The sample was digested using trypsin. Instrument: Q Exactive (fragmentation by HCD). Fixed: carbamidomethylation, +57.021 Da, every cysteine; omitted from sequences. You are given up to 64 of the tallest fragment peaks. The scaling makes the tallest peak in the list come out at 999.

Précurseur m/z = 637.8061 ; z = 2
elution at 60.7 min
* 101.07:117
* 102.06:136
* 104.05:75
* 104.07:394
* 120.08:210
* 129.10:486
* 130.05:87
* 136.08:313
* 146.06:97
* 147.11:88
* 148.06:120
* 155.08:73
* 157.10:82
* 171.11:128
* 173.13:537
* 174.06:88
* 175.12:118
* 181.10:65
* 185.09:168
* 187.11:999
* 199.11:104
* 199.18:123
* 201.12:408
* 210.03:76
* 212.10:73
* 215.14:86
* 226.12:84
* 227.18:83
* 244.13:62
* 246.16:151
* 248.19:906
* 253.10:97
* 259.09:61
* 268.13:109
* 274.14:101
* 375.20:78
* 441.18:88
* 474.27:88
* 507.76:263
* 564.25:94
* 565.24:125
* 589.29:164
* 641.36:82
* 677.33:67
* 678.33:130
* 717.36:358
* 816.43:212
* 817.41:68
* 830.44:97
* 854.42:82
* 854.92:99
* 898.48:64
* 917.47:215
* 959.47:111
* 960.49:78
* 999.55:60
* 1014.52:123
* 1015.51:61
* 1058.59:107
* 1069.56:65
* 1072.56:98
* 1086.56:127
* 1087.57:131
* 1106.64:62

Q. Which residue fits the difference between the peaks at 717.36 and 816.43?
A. A residue mass of 99.07, that of valine (V), matches the observed gap of 99.07.

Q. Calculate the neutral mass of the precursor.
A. With 1.00728 as the proton mass, (m/z − 1.00728) × 2 = 1273.598 Da.

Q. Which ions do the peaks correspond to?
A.
* 101.07 = Q immonium
* 102.06 = E immonium
* 104.05 = M immonium
* 146.06 = a1
* 174.06 = b1
* 175.12 = y1
* 246.16 = y2
* 375.20 = y3
* 441.18 = b4-H2O
* 474.27 = y4
* 507.76 = y9²⁺
* 589.29 = y5
* 717.36 = y6
* 816.43 = y7
* 917.47 = y8
* 1014.52 = y9

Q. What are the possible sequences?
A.
* [+42.0106]-MSPTVQDVEAR (very strong)

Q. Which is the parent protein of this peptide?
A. carbonic anhydrase (AXG93_2018s1610, A0A176WDK8), residues 1 to 11 (shared; other genes: 1).

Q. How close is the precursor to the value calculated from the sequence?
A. Calculated m/z: 637.8059; error: +0.3 ppm.